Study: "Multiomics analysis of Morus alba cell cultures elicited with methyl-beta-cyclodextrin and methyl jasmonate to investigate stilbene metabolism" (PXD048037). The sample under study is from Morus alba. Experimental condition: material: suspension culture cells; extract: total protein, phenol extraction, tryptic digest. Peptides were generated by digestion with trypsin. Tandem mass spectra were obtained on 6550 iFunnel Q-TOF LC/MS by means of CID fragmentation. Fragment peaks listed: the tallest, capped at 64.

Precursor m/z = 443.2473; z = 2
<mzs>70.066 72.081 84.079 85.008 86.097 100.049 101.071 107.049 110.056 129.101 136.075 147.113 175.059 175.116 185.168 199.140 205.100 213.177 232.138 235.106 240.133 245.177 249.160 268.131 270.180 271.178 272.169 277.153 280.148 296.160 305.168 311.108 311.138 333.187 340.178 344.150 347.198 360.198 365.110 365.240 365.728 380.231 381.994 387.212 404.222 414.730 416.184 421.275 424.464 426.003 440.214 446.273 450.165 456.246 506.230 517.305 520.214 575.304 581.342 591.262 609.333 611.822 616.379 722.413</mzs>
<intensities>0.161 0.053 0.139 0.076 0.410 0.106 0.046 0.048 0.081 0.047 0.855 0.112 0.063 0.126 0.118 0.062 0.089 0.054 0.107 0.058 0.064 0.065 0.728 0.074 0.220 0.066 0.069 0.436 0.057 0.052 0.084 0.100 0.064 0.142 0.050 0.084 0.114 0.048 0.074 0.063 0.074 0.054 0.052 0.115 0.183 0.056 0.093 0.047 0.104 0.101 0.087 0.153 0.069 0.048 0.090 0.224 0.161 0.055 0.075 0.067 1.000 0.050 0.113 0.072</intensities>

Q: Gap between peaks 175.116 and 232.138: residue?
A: A residue mass of 57.021, that of glycine (G), matches the observed gap of 57.022.

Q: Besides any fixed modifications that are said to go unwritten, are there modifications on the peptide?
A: No, nothing to report.

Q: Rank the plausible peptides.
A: YLYLTGR
Probability: 99%
Not ruled out: none in contention

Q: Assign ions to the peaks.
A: 175.116 [y1], 232.138 [y2], 333.187 [y3], 446.273 [y4], 609.333 [y5], 305.168 [y5^2], 722.413 [y6], 277.153 [b2], 440.214 [b3], 296.160 [y5-H2O^2], 249.160 [a2], 86.097 [immonium L/I], 136.075 [immonium Y]

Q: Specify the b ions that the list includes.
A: b2 and b3.